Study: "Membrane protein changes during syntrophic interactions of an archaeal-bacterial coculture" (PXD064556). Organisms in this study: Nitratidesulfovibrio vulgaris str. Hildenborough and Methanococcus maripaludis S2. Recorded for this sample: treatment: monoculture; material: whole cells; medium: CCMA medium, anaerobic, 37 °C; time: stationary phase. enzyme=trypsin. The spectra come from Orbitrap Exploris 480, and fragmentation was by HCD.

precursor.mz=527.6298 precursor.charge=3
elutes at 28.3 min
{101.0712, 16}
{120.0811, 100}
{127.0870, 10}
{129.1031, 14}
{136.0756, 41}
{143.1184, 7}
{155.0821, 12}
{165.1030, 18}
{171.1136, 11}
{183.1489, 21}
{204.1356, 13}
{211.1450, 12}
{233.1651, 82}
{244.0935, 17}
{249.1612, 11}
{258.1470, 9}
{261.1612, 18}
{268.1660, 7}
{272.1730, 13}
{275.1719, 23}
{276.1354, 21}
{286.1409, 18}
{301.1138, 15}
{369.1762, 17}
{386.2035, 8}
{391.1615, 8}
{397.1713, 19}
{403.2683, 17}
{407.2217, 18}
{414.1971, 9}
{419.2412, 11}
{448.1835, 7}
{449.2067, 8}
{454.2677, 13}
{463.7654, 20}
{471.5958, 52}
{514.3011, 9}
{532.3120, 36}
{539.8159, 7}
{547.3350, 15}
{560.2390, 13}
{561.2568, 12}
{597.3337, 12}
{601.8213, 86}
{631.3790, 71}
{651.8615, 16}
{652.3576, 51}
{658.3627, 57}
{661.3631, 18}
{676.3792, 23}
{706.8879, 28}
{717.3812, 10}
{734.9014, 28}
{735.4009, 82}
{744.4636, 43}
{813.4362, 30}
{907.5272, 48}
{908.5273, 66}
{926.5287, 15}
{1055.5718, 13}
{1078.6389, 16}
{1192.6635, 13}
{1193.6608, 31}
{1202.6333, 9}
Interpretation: IFQDGIYIVEKAGK - 0.99
Chemical formula: C74H117N17O21
Mass error: +4.2 ppm
Backbone bonds with an ion: 9 of 13
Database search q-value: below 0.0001
Protein match: Large ribosomal subunit protein uL6 (rpl6, Q6LXD7)
Precursor neutral mass: 1579.868 Da
Identified fragments:
mz,ion
204.14,y2+
275.17,y3+
403.27,y4+
532.31,y5+
631.38,y6+
744.46,y7+
907.53,y8+
454.27,y8++
1192.66,y11+
261.16,b2+
129.10,y1-H2O+
258.15,y3-NH3+
514.30,y5-H2O+
651.86,y12-H2O++
652.36,y12-NH3++
233.17,a2+
286.14,DGI internal
301.11,QDG internal
386.20,EKAG internal
391.16,FQD internal
414.20,QDGI internal
448.18,FQDG internal
449.21,DGIY internal
101.07,imm Q
120.08,imm F
136.08,imm Y
Further peaks fit a co-eluting peptide: IGPLFEIHEKFPR (3+, m/z 528.30): b2+ 171.11, b3+ 268.17, y2+ 272.17, y3+ 419.24, y4+ 547.34, y5+ 676.38, y6+ 813.44, y7+ 926.53, y8+ 1055.57, y9+ 1202.63